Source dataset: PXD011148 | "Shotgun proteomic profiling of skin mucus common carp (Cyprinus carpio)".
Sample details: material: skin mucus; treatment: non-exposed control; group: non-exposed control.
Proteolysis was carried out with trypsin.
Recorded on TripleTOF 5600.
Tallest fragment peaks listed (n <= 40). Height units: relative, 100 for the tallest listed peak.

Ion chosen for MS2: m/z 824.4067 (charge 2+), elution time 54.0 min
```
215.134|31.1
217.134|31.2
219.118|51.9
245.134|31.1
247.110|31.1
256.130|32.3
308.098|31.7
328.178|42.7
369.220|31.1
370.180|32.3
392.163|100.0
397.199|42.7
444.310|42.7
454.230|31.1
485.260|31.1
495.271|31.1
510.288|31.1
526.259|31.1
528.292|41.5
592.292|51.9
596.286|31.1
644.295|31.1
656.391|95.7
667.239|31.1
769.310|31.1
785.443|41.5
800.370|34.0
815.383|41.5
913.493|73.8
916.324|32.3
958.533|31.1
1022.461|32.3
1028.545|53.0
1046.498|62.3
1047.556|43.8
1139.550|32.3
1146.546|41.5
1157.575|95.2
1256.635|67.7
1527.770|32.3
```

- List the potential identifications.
  LMM[Oxidation]VEDGAEPDALIK
Posterior probability: 98%

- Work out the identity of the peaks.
  217.134 = a(2); 245.134 = b(2); 247.110 = internal M[Oxidation]V; 392.163 = b(3); 444.310 = y(4); 510.288 = internal PDALI; 656.391 = y(6); 785.443 = y(7); 815.383 = precursor-H2O++; 913.493 = y(9); 1028.545 = y(10); 1139.550 = y(11)-H2O; 1157.575 = y(11); 1256.635 = y(12)